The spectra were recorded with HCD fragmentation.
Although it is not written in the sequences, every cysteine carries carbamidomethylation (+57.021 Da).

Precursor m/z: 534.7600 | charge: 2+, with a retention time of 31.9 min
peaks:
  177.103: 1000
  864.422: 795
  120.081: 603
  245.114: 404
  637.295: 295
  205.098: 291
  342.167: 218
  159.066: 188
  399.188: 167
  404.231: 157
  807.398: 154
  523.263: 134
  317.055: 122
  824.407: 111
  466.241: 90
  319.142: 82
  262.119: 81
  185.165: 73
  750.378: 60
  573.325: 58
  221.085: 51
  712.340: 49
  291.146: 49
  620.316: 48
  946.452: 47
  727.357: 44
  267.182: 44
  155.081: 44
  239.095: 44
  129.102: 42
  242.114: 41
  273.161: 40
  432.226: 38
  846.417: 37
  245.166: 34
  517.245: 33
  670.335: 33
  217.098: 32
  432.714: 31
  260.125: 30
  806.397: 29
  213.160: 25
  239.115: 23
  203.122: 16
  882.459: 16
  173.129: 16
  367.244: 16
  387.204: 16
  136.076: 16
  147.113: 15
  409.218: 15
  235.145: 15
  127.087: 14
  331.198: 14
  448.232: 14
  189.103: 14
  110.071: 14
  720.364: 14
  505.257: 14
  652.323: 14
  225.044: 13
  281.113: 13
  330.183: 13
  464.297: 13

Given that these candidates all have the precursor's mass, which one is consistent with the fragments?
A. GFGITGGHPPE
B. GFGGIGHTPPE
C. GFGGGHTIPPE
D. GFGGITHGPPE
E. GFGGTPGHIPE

GFGGITHGPPE, option D.

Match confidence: secure, 99%
Peak annotations: y2 = 245.114, y3 = 342.167, y4 = 399.188, y6 = 637.295, y7 = 750.378, y8 = 807.398, y9 = 864.422, y9²⁺ = 432.714, b2 = 205.098, b3 = 262.119, b4 = 319.142, b5 = 432.226, b7 = 670.335, b8 = 727.357, b9 = 824.407, y9-H2O = 846.417, b7-H2O = 652.323, b9-H2O = 806.397, a2 = 177.103, a4 = 291.146, a5 = 404.231, internal GP-CO = 127.087, internal GP = 155.081, internal TH = 239.115, internal GITH = 409.218, imm. H = 110.071, imm. F = 120.081